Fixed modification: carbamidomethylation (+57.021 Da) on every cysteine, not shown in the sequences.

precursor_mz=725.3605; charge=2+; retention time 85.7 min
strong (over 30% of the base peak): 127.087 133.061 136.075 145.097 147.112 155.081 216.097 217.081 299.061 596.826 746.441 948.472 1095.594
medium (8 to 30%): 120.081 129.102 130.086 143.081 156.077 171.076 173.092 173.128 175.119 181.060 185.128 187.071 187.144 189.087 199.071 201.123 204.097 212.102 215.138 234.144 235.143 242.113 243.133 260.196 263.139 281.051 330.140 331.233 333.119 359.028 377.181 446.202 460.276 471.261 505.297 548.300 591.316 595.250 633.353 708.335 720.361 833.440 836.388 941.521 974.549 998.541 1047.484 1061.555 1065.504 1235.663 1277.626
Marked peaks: y1 +K at 147.112, y2 +L at 260.196, y3 +A at 331.233, y4 +E at 460.276, y5 +M at 591.316, y6 +E at 720.361, y7 +L at 833.440, y8 +D at 948.472, y9 +L at 1061.555, y11 +SE at 1277.626, b2 +AT at 173.092, y1-H2O at 129.102, y1-NH3 at 130.086, b2-H2O at 155.081, b3-H2O at 242.113, a2 at 145.097
Best hit: ATSELDLEMEALK
Confidence: confident
Theoretical neutral mass: 1448.7069 Da
Backbone bonds with an ion: 10 of 12
Protein match: Platelet-derived growth factor receptor alpha (PDGFRA, P16234)
Protein's organism: Homo sapiens
Neutral mass: 1448.706 Da
Another precursor seems to contribute: SQNFDILQSAISK/2 at m/z 725.88, with b2 at 216.097, y2 at 234.144, b3 at 330.140, y5 at 505.297, y6 at 633.353, y7 at 746.441, y9 at 974.549, y11 at 1235.663

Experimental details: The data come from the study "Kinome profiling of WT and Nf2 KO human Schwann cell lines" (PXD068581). Species: Homo sapiens. The sample: strain: hTERT ipn02.3 2lambda Schwann cell line; material: cultured Schwann cells; genotype: NF2 knockout; clone: NF2 knockout clone 3; medium: DMEM with 10% fetal bovine serum; extract: multiplexed kinase inhibitor bead (MIB) enrichment. Digest: trypsin. Fragmentation by HCD; spectra measured on Q Exactive HF.